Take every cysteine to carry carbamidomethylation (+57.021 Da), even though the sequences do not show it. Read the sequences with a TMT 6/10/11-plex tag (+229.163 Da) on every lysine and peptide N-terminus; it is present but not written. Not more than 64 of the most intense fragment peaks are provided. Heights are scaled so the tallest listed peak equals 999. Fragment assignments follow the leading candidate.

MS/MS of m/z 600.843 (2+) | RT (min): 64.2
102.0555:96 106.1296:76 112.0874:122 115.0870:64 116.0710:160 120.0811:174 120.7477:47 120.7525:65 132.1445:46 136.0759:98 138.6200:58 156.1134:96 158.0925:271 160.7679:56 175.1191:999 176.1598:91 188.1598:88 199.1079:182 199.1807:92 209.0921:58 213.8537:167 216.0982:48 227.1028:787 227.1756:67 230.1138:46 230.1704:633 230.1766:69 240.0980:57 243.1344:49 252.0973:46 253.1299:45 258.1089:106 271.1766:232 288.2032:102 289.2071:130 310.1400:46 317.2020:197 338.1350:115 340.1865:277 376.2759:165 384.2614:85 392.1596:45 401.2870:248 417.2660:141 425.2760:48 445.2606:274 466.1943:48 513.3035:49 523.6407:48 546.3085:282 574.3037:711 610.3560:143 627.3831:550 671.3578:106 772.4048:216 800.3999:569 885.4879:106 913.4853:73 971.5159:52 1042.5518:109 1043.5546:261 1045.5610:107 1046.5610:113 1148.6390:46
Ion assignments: 175.1191 y1, 288.2032 y2, 401.2870 y3, 627.3831 y5, 317.2020 b1, 445.2606 b2, 574.3037 b3, 671.3578 b4, 800.3999 b5, 913.4853 b6, 158.0925 y1-NH3, 271.1766 y2-NH3, 384.2614 y3-NH3, 513.3035 y4-NH3, 610.3560 y5-NH3, 289.2071 a1, 417.2660 a2, 546.3085 a3, 772.4048 a5, 885.4879 a6, 199.1079 internal-EP-CO, 199.1807 internal-IL-CO, 209.0921 internal-EP-H2O, 227.1028 internal-EP, 227.1756 internal-IL, 230.1138 internal-QE-CO, 240.0980 internal-QE-H2O, 243.1344 internal-EI, 258.1089 internal-QE, 340.1865 internal-PEI, 102.0555 immonium E, 112.0874 immonium R-NH3, 230.1704 cleaved tag
What it could be:
#1 SQEPEILR, 0.99
PTMs: only the fixed ones; Chemical formula: C49[13C]4H90N13[15N]O17; Theoretical neutral mass: 1199.6713 Da; Intensity explained: 75%; Cleavages seen: 7 of 7; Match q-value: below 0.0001; Protein match: Ribbon, isoform C (rib, A0A0B4KFC4); Location: 109-116; Taxon: Drosophila melanogaster; Precursor neutral mass: 1199.671 Da

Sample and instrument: Origin (species): Drosophila melanogaster. enzyme=trypsin. Fragmentation: HCD.